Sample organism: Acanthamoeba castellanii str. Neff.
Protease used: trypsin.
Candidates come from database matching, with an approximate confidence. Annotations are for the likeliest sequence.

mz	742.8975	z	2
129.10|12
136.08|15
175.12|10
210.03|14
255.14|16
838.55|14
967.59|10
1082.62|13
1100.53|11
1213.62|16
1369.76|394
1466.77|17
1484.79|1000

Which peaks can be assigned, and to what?
y1 = 175.12 | y8 = 838.55 | y9 = 967.59 | y10 = 1082.62 | y12 = 1369.76 | b10 = 1100.53 | b11 = 1213.62 | y2-NH3 = 255.14 | prec = 1484.79

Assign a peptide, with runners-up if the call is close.
DMRDEAIVLGLPR [almost certain]